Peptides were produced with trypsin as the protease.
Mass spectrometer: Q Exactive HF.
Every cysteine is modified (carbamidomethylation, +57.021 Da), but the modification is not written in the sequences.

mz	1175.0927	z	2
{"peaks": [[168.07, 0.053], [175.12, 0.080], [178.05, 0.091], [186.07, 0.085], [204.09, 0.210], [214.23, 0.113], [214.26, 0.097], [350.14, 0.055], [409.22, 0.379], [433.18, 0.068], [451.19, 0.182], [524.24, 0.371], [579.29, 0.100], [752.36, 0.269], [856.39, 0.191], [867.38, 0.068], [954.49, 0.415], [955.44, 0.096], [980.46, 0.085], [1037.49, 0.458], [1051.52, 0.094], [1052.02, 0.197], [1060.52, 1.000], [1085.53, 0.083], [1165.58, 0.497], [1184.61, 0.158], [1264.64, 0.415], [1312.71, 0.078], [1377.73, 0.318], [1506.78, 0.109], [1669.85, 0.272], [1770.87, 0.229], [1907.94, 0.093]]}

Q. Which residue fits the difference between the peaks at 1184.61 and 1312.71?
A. The residue mass of lysine (K) is 128.09, which matches the gap of 128.10.

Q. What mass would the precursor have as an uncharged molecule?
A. Applying (m/z − 1.00728) × 2 yields 2348.171 Da.

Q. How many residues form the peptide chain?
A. Its length is 20 residues.

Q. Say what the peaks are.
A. 175.12 = y1 +R, 409.22 = y3 +FS, 524.24 = y4 +D, 752.36 = y6 +ID, 867.38 = y7 +D, 980.46 = y8 +L, 1037.49 = y9 +G, 1165.58 = y10 +K, 1264.64 = y11 +V, 1377.73 = y12 +I, 1506.78 = y13 +E, 1669.85 = y14 +Y, 1770.87 = y15 +T, 1907.94 = y16 +H, 954.49 = y16^2, 1060.52 = y18^2 +PD, 579.29 = b5, 1085.53 = b9, 1184.61 = b10 +V, 1312.71 = b11 +K, 1051.52 = y18-H2O^2, 1052.02 = y18-NH3^2, 350.14 = internal-PDH, 451.19 = internal-PDHT

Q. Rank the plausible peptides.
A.
#1 TKPDHTYEIVKGLDIDDFSR (confidence 99%)

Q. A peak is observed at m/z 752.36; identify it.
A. The peak at m/z 752.36 belongs to y6, i.e. the last 6 residues (IDDFSR), charge 1+.

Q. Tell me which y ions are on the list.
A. y1, y3, y4, y6, y7, y8, y9, y10, y11, y12, y13, y14, y15, y16 and y18.

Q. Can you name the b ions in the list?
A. b5, b9, b10 and b11.